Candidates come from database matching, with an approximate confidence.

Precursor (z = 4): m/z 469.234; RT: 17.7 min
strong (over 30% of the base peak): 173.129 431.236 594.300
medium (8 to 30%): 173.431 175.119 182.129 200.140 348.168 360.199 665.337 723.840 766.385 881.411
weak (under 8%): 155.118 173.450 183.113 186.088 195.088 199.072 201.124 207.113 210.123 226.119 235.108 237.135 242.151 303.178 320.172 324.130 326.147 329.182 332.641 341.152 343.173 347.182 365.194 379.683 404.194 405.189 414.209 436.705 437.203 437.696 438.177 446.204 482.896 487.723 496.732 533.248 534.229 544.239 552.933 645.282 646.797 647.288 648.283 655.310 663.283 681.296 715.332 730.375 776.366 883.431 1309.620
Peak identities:
175.119,y(1)
303.178,y(2)
360.199,y(3)
431.236,y(4)
594.300,y(5)
665.337,y(6)
766.385,y(7)
881.411,y(8)
1309.620,y(12)
655.310,y(12)(2+)
723.840,y(13)(2+)
482.896,y(13)(3+)
201.124,b(2)
329.182,b(3)
343.173,y(3)-17
414.209,y(4)-17
646.797,y(12)-17(2+)
715.332,y(13)-17(2+)
183.113,b(2)-18
173.129,a(2)
186.088,internal-GQ
195.088,internal-HG
207.113,internal-AY-28
235.108,internal-AY
237.135,internal-VH
242.151,internal-IQ
324.130,internal-HGE
365.194,internal-QVH
438.177,internal-HGEN
Assignment: SIQVHGENKDTAYAGQR [99%]
Modifications: none | Intensity explained: 72% | Bonds covered: 12 of 16 | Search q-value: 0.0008 | Source protein: Selenocysteine-specific elongation factor (selB, Q182I0) | Location: 225-241 | Protein's organism: Clostridioides difficile | Order not fixed by the main ion series: S1-I2, G6-K9

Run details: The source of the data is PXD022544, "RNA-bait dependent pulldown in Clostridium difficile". Organism: Clostridioides difficile 630. Sample details: strain: 630; material: cell lysate; extract: RNA-bait pull-down eluate (streptavidin beads). Enzyme used for proteolysis: trypsin. The fragmentation method was HCD, and the measurements were made on Orbitrap Fusion.